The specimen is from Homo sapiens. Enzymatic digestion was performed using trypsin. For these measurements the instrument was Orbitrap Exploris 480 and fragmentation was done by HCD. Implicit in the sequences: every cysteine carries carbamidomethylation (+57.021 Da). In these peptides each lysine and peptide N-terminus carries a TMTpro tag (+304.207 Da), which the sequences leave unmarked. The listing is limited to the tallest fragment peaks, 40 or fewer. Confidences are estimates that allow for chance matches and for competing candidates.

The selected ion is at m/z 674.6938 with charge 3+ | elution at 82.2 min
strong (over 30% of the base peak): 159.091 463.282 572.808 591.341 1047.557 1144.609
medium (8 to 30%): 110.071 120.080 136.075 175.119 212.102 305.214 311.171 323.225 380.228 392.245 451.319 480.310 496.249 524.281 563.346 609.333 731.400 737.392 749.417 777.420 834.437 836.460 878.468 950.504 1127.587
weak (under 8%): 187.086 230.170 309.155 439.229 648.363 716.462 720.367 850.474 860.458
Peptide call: SAQWTPPNVQLTGYR - 99%
PTMs: only the fixed ones
Mass error: -2.9 ppm
Share of listed intensity explained: 83%
Cleavages seen: 12 of 14
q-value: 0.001
Source protein: Fibronectin (FN1, P02751)
Neutral mass: 2021.060 Da
Termini: one end was not made by the enzyme
Residues whose order the peaks leave open: T12-Y14
Fragment annotation: 136.075 -> immonium Y, 159.091 -> immonium W, 175.119 -> y1, 212.102 -> internal-PN, 305.214 -> cleaved tag, 309.155 -> internal-PPN, 311.171 -> internal-PNV, 392.245 -> b1, 439.229 -> internal-PNVQ, 463.282 -> b2, 496.249 -> y4, 524.281 -> y9++, 563.346 -> a3, 572.808 -> y10++, 591.341 -> b3, 609.333 -> y5, 720.367 -> y6-NH3, 737.392 -> y6, 777.420 -> b4, 836.460 -> y7, 850.474 -> a5, 860.458 -> b5-H2O, 878.468 -> b5, 950.504 -> y8, 1047.557 -> y9, 1127.587 -> y10-NH3, 1144.609 -> y10